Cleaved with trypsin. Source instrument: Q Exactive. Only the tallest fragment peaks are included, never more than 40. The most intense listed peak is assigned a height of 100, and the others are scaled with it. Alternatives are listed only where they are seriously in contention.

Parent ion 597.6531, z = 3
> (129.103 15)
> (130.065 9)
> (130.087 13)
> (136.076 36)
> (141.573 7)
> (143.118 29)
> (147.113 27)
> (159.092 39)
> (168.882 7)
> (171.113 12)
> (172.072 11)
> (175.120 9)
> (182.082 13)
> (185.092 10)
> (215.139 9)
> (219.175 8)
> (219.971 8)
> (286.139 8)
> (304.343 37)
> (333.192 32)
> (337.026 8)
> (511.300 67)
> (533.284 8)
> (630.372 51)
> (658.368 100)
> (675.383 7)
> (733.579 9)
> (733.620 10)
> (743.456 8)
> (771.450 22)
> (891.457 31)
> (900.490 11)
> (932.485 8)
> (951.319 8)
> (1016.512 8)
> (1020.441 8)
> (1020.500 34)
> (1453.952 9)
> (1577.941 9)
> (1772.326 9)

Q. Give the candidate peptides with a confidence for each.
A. RSPLGFLEDTTQIWK
Est. probability: 0.99
Not ruled out: none close

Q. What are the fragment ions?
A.
* 658.368 = b6
* 511.300 = b5
* 630.372 = a6
* 159.092 = immonium W
* 1020.500 = y8
* 333.192 = y2
* 891.457 = y7
* 143.118 = LG-CO internal
* 147.113 = y1
* 771.450 = b7
* 129.103 = y1-H2O
* 130.087 = y1-NH3
* 171.113 = LG internal
* 900.490 = b8
* 185.092 = SP internal
* 743.456 = a7
* 675.383 = y5